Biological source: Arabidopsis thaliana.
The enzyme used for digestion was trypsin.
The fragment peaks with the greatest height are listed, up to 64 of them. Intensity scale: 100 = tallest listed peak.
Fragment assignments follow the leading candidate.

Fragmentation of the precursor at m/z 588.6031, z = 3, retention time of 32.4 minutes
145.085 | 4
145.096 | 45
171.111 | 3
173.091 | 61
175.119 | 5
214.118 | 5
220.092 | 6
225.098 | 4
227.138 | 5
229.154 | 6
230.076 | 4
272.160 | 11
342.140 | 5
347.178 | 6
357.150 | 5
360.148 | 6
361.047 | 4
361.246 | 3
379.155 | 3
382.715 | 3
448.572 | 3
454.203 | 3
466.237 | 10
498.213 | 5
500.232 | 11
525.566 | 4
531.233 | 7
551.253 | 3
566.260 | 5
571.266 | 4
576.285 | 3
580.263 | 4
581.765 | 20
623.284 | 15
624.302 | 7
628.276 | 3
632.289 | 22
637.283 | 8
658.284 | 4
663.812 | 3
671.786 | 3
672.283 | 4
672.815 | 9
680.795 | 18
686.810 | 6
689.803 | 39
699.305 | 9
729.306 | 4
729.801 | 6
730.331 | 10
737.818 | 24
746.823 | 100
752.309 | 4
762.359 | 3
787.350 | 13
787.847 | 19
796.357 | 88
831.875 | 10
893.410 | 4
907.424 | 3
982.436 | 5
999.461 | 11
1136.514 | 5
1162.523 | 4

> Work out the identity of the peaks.
220.09 y2
357.15 y3
699.31 y7
999.46 y10
500.23 y10^2
1162.52 y11
581.77 y11^2
632.29 y12^2
689.80 y13^2
746.82 y14^2
796.36 y15^2
831.88 y16^2
173.09 b2
272.16 b3
982.44 y10-NH3
623.28 y12-H2O^2
680.80 y13-H2O^2
737.82 y14-H2O^2
787.35 y15-H2O^2
787.85 y15-NH3^2
145.10 a2
171.11 int(AV)
214.12 int(VN)
225.10 int(SH)
230.08 int(ND)

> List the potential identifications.
TAVNDTYGSRPASSHSN
Confidence in the match: 99%

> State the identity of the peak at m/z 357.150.
m/z 357.150 is due to y3, that is, the last 3 residues (HSN), charge 1+.

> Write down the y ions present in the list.
y2, y3, y7, y10, y11, y12, y13, y14, y15 and y16.

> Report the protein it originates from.
Flocculation protein (DUF1296) (At3g07660, Q0WUY5), residues 262 to 278 (shared; other genes: 3).